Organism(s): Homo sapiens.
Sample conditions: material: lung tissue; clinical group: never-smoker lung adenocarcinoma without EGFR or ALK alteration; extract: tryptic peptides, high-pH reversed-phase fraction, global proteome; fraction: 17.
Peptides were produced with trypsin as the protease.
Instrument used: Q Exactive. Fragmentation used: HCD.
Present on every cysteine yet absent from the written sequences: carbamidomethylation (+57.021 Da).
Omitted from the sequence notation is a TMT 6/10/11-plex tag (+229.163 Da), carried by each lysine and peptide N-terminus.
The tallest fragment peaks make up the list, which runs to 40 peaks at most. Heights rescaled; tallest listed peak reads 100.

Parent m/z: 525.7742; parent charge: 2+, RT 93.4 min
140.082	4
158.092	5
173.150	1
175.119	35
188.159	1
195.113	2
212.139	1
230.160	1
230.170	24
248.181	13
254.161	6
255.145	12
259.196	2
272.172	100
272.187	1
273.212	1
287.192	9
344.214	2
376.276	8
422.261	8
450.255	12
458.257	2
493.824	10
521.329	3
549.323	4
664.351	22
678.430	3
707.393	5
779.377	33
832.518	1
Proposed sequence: GYVDDPR
Conf.: 98%
Competing matches: nothing close
Calculated mass: 1049.5345 Da; Share of listed intensity explained: 83%; Bonds covered: 6 of 6; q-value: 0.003; Taxon: Homo sapiens; Order not fixed by the main ion series: none
Ions assigned:
158.09 y1-17
175.12 y1
230.17 tag ion
254.16 y2-18
255.15 y2-17
259.20 a1
272.17 y2
287.19 b1
422.26 a2
450.26 b2
521.33 a3
549.32 b3
664.35 b4
779.38 b5